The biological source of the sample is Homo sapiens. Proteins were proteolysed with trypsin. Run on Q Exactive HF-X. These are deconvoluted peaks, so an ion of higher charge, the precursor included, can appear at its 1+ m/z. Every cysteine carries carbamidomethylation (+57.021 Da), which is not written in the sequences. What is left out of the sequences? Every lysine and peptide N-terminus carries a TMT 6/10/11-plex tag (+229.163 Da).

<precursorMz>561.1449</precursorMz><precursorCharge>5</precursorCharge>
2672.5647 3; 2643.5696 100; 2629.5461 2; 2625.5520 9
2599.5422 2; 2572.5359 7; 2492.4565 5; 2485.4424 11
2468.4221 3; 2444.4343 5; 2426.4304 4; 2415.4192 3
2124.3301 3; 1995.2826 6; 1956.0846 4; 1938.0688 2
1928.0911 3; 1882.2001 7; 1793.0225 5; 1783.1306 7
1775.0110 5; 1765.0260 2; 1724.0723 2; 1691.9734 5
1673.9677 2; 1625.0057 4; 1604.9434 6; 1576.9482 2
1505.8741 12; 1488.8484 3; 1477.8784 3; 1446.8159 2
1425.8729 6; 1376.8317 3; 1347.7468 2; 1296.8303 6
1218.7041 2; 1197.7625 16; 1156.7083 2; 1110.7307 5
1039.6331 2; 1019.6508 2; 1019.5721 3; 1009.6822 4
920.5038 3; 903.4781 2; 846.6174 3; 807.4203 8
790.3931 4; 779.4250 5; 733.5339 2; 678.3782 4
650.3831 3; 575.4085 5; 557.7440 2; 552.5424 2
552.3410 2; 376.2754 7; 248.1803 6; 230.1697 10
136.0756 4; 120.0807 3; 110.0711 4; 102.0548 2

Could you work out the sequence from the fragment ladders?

A precursor at m/z 561.1449 with charge 5+ means a neutral mass of 2800.688 Da.

Start at 19.018 (water plus a proton) and follow the y series from the C-terminus:
y1 376.2754: +357.2576 = K(+229.16)
y2 733.5339: +357.2585 = K(+229.16)
y3 846.6174: +113.0835 = L/I
y4 1009.6822: +163.0648 = Y
y5 1110.7307: +101.0485 = T
y6 1197.7625: +87.0318 = S
y7 1296.8303: +99.0678 = V
y8 1425.8729: +129.0426 = E
y9 1783.1306: +357.2577 = K(+229.16)
y10 1882.2001: +99.0695 = V
y11 1995.2826: +113.0825 = L/I
y12 2124.3301: +129.0475 = E
The gap from the last y ion to the whole peptide (MH+) is 677.37, which corresponds to unidentified residues

b series read N-terminus first; origin at a proton (1.007):
b(n) 678.3782: +677.3709 = unidentified residues
b(n) 807.4203: +129.0421 = E
b(n) 920.5038: +113.0835 = L/I
b(n) 1019.5721: +99.0683 = V
b(n) 1376.8317: +357.2596 = K(+229.16)
b(n) 1505.8741: +129.0424 = E
b(n) 1604.9434: +99.0693 = V
b(n) 1691.9734: +87.0300 = S
b(n) 1793.0225: +101.0491 = T
b(n) 1956.0846: +163.0621 = Y
b(n) 2426.4304: +470.3458 = a gap that may be K(+229.16) + L/I (this step gives no order)
The whole peptide (MH+ - H2O) lies 357.25 above the last b ion, matching K(+229.16)

Combined: [gap 677.3709]ELVKEVSTYLKK. These steps give only the mass of each gap. Each L may be isoleucine.

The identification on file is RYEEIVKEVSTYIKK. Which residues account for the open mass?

Gap 677.3709 -> (+229.16)-RYE (677.370)
Total: 2800.687 Da calculated, 2800.688 Da from the precursor.

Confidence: 99%
What each peak is: y1 376.2754 | y2 733.5339 | y3 846.6174 | y4 1009.6822 | y5 1110.7307 | y6 1197.7625 | y7 1296.8303 | y8 1425.8729 | y9 1783.1306 | y10 1882.2001 | y11 1995.2826 | y12 2124.3301 | b3 678.3782 | b4 807.4203 | b5 920.5038 | b6 1019.5721 | b7 1376.8317 | b8 1505.8741 | b9 1604.9434 | b10 1691.9734 | b11 1793.0225 | b12 1956.0846 | b14 2426.4304 | b4-17 790.3931 | b5-17 903.4781 | b8-17 1488.8484 | b10-18 1673.9677 | b11-18 1775.0110 | b12-18 1938.0688 | a3 650.3831 | a4 779.4250 | a8 1477.8784 | a9 1576.9482 | a11 1765.0260 | a12 1928.0911 | precursor-17^5 557.7440 | immonium E 102.0548 | immonium Y 136.0756 | intact tag 230.1697